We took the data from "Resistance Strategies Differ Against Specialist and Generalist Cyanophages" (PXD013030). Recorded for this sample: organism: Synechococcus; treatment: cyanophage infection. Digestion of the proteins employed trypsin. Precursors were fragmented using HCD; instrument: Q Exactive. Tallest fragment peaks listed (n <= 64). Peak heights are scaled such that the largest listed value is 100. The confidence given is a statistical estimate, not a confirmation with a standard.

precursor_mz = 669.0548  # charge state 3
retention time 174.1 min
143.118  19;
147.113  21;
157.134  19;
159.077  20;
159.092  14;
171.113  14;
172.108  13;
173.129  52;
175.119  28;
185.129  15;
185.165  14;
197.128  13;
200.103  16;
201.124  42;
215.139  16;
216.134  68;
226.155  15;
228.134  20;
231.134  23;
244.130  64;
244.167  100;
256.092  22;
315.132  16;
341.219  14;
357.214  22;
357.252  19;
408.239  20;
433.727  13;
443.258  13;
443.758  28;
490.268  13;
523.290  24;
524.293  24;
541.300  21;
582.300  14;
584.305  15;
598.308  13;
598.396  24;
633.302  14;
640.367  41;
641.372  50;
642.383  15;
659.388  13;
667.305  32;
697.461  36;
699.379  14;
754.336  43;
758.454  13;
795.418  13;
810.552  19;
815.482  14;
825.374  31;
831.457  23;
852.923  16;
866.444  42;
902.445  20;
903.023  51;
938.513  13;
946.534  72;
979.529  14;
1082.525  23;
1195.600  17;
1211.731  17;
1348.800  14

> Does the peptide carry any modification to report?
No.

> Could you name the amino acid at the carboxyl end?
Lysine (K)

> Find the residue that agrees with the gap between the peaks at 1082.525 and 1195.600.
The spacing of 113.075 matches leucine or isoleucine (L/I), whose residue mass is 113.084.

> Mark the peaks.
147.113 → y1+
173.129 → a2+
201.124 → b2+
226.155 → y2-H2O+
228.134 → int. GGL
244.167 → y2+
341.219 → int. LVQ
357.252 → y3+
598.308 → b12++
598.396 → y5+
697.461 → y6+
810.552 → y7+
903.023 → y17++
946.534 → y18++
1082.525 → b11+
1195.600 → b12+
1211.731 → y12+
1348.800 → y13+

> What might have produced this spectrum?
{"ISSQQLHSSGGLLVQILPK": "99%"}

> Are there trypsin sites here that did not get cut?
There are none.

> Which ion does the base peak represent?
m/z 244.167 is due to y2+, that is, the last 2 residues (PK), charge 1+.

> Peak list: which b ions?
b2, b11 and b12.

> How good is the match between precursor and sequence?
m/z (calc) = 669.0529; error = +2.9 ppm.